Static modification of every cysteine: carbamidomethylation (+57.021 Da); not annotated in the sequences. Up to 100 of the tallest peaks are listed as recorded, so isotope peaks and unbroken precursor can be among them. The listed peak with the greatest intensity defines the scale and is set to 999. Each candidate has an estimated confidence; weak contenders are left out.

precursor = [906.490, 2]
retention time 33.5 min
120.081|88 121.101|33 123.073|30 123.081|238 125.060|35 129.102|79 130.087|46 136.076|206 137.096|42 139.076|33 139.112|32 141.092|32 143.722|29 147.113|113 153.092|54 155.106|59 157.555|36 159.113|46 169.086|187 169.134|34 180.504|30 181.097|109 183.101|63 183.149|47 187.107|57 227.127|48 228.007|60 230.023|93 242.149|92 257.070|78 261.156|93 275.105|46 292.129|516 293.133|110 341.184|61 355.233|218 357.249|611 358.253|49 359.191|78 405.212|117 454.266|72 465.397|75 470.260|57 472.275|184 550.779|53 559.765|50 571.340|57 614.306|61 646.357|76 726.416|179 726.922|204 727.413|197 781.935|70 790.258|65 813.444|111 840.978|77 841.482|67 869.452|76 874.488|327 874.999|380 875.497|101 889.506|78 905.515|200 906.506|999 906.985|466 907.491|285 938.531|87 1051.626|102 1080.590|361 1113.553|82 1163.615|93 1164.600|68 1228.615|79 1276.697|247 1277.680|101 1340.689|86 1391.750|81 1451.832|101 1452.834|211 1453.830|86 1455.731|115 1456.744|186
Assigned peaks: 147.11: y1 +K | 357.25: y3 +PL | 571.34: y5 +VD | 1080.59: y9 | 614.31: y10^2 +M[Oxidation] | 813.44: y14^2 | 187.11: b2 +SV | 359.19: b4 +AT | 472.28: b5 +L | 869.45: b8 +LM[Oxidation]H | 1340.69: b12 | 1455.73: b13 +D | 129.10: y1-H2O | 130.09: y1-NH3 | 1163.62: y10-CH4SO | 1276.70: y11-CH4SO | 341.18: b4-H2O | 454.27: b5-H2O | 159.11: a2 | 874.49: precursor-CH4SO^2 | 358.25: y3 13C | 1456.74: b13 13C
Candidate sequences:
1. SVATLLM[Oxidation]HMLQVDPLK (99%)
Mods: oxidation on M7
Chemical formula: C80H138N20O23S2
Explained intensity: 29%
Bonds covered: 10 of 15
Organism: Homo sapiens
Precursor neutral mass: 1810.965 Da

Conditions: The sample is from Homo sapiens. Sample details: run type: fraction series; strain: HEK293; material: cells; fraction: 14. Enzyme: trypsin. The fragmentation method was HCD.